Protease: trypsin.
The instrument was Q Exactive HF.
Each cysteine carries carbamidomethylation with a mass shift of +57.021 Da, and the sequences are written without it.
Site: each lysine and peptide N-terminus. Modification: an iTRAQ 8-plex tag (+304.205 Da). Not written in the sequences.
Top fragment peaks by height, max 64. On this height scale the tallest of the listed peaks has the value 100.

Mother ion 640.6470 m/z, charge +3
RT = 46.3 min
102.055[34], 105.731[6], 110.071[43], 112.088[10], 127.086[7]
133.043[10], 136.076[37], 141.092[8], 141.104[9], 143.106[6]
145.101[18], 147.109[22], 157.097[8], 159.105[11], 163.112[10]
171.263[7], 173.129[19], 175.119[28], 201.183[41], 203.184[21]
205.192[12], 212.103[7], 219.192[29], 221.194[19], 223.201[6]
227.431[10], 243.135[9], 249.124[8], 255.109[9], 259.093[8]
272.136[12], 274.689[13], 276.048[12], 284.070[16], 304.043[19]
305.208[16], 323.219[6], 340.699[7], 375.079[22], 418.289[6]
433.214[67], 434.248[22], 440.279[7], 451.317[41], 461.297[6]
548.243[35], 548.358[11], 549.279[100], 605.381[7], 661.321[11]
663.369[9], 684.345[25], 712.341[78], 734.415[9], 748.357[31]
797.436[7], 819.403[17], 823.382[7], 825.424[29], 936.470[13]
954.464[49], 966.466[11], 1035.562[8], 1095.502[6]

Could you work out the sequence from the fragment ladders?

Converting the precursor at m/z 640.6470 (3+) to neutral mass gives 1918.919 Da.

y fragments, read from the C-terminus, starting with one water and one proton (19.018):
y1 175.119: +156.101 = R
y 433.214: +258.095 = maybe E + E
y 548.243: +115.029 = D
y 661.321: +113.078 = L/I
y 748.357: +87.036 = S
y 819.403: +71.046 = A
y 966.466: +147.063 = F
y 1095.502: +129.036 = E
Taking the last y ion from MH+ leaves 824.42 = an unresolved gap

b series, read from the N-terminus, starting from a proton (1.007):
b1 434.248: +433.241 = E with the terminal +304.21
b2 549.279: +115.031 = D
b3 712.341: +163.062 = Y
b4 825.424: +113.083 = L/I
b5 954.464: +129.040 = E

These steps get as far as EDYLEFASLD[258.095 Da]R, leaving the gaps open. Leu and Ile weigh the same, so both are written L.

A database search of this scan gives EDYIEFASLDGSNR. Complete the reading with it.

Gap 258.095 -> GSN (258.096)
Total: 1918.922 Da calculated, 1918.919 Da from the precursor.

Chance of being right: 0.99
Annotation: {"imm(E)": 102.055, "imm(R-NH3)": 112.088, "imm(Y)": 136.076, "y1+": 175.119, "int(IE)": 243.135, "y2-NH3+": 272.136, "y4+": 433.214, "b1+": 434.248, "y5+": 548.243, "b2+": 549.279, "y6+": 661.321, "a3+": 684.345, "b3+": 712.341, "y7+": 748.357, "a4+": 797.436, "y8+": 819.403, "b4+": 825.424, "b5-H2O+": 936.470, "b5+": 954.464, "y9+": 966.466, "y10+": 1095.502}